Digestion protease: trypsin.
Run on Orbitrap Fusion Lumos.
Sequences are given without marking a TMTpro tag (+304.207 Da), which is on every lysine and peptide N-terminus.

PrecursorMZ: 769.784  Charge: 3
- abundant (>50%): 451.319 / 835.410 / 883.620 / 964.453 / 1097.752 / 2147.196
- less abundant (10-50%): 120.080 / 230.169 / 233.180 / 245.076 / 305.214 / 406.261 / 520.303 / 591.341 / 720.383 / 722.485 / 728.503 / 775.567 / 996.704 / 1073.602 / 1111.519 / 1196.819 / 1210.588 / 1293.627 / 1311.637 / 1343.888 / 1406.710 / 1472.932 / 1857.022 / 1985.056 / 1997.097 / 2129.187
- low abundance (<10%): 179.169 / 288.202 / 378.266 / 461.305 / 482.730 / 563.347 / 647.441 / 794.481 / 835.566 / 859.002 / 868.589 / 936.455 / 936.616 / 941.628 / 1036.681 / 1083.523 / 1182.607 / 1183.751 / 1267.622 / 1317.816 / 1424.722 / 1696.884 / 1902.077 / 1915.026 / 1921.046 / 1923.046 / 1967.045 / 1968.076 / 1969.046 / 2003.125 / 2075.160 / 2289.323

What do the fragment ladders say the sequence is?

The precursor's neutral mass is 2306.330 Da, given m/z 769.784 and charge 3+.

Beginning at water plus a proton (19.018), read the y ions from the C-terminus:
y1 451.319: +432.301 = K(+304.21)
y2 883.620: +432.301 = K(+304.21)
y3 996.704: +113.084 = L/I
y4 1097.752: +101.048 = T
y5 1196.819: +99.067 = V
y6 1343.888: +147.069 = F
y7 1472.932: +129.044 = E
y? 1902.077: +429.145 = a gap, not read here
Step from the last y ion to MH+: 405.26 = T with the terminal +304.21

The b ladder begins at 1.007 (a proton) and is read from the N-terminus:
b1 406.261: +405.254 = T with the terminal +304.21
b2 520.303: +114.042 = N
b3 591.341: +71.038 = A
b4 720.383: +129.042 = E
b5 835.410: +115.027 = a mass that would fit D
b6 964.453: +129.043 = E
b7 1111.519: +147.066 = F
b8 1210.588: +99.069 = V
b9 1311.637: +101.049 = T
b10 1424.722: +113.085 = L/I
b11 1857.022: +432.300 = K(+304.21)
From the last b ion to the whole peptide (MH+ - H2O): 432.30 = K(+304.21)

Together the steps give TNAE[115.027]EFVTLKK, with each open stretch written as its mass. Each L may be isoleucine.

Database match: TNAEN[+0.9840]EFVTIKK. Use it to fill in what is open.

N[+0.9840] weighs 115.027, for the gap of 115.027.
Its calculated mass is 2306.330 Da, and the precursor gives 2306.330.

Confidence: very high
Marked peaks: 964.453 is b6+; 1097.752 is y4+; 835.410 is b5+; 451.319 is y1+; 883.620 is y2+; 1111.519 is b7+; 1210.588 is b8+; 305.214 is whole tag; 406.261 is b1+; 996.704 is y3+; 720.383 is b4+; 120.080 is imm F; 1196.819 is y5+; 1311.637 is b9+; 520.303 is b2+; 591.341 is b3+; 1472.932 is y7+; 1293.627 is b9-H2O+; 1343.888 is y6+; 1857.022 is b11+; 1406.710 is b10-H2O+; 245.076 is internal EN[+0.9840]; 1083.523 is a7+; 563.347 is a3+; 1424.722 is b10+; 378.266 is a1+; 936.455 is a6+; 859.002 is y9++; 647.441 is internal TIK; 1902.077 is y11+; 794.481 is y8++